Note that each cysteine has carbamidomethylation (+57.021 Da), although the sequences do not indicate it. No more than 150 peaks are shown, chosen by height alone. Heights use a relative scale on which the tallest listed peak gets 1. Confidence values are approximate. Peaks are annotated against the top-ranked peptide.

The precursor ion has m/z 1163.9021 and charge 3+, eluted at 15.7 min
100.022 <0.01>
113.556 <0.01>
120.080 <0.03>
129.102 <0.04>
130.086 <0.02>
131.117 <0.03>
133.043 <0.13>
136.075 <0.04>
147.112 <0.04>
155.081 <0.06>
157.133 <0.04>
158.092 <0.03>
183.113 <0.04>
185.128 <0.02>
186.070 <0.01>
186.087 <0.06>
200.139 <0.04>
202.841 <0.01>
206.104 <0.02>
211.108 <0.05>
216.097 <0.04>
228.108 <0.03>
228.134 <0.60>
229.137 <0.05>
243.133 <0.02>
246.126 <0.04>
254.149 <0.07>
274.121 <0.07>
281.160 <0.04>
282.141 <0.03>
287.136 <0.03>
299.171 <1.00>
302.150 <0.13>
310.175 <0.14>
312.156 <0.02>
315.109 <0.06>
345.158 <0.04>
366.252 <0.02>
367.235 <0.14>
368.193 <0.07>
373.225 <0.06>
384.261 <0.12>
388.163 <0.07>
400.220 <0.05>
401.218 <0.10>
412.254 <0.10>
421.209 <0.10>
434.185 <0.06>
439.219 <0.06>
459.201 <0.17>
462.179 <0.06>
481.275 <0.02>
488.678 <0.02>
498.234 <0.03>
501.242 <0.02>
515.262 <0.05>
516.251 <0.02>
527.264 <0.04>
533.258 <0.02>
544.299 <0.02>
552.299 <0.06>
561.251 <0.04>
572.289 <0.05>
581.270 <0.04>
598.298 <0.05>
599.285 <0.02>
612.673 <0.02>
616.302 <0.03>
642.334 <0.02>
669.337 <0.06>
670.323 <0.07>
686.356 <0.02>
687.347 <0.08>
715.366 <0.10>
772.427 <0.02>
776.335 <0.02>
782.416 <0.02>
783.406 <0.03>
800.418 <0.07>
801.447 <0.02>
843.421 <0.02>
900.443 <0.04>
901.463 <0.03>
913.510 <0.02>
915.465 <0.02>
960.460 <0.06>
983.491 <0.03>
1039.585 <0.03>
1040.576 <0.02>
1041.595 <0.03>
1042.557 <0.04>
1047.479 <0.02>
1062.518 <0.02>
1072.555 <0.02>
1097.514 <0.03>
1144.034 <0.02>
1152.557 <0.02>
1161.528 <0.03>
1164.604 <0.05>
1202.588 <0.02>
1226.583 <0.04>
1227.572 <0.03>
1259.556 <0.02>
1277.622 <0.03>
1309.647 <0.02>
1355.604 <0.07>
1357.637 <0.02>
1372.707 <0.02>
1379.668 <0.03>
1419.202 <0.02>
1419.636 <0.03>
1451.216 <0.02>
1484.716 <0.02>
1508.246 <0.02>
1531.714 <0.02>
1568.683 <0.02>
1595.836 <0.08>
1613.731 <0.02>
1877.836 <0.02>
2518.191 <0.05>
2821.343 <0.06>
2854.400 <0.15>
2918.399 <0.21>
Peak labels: immonium F = 120.080; y1-H2O = 129.102; y1-NH3 = 130.086; immonium C(cam) = 133.043; immonium Y = 136.075; y1 = 147.112; int. PG = 155.081; int. AI-CO = 157.133; int. NA-CO = 158.092; int. AI = 185.128; int. NA = 186.087; a2 = 200.139; b2-NH3 = 211.108; int. NT = 216.097; b2 = 228.134; b2 iso1 = 229.137; int. LE = 243.133; int. IC-CO = 246.126; int. IC = 274.121; b3-H2O = 281.160; b3-NH3 = 282.141; int. NTA = 287.136; b3 = 299.171; int. PGF = 302.150; y2 = 310.175; int. CPG = 315.109; int. AIC = 345.158; a4 = 384.261; int. NTAI = 400.220; int. PGFV = 401.218; b4 = 412.254; y3-H2O = 421.209; y3 = 439.219; int. NAIC = 459.201; int. CPGF = 462.179; int. PGFVN = 515.262; y4 = 552.299; b5 = 572.289; y9 2+ = 581.270; b6 = 669.337; y5 = 715.366; y6 = 843.421; y7 = 900.443; y8 = 1047.479; y9 = 1161.528; y20 2+ = 1202.588; y11-CH4SO = 1355.604; b25-NH3 2+ = 1379.668; b15-H2O = 1595.836; y21 = 2518.191; y24 = 2821.343; y25-CH4SO = 2854.400; y25 = 2918.399
Best match: LNAICPGFVNTAILESIEKEENM(ox)GQYIEYK (confident)
PTMs: oxidation on M23 | Calculated monoisotopic mass: 3488.6844 Da | Share of listed intensity explained: 69% | Backbone bonds with an ion: 16 of 29 | Precursor neutral mass: 3488.684 Da | Stretches of unproven order: L1-N2, G7-V9, T11-E21

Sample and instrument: The proteins were cleaved with trypsin. The experiment used Orbitrap Fusion Lumos as its mass spectrometer.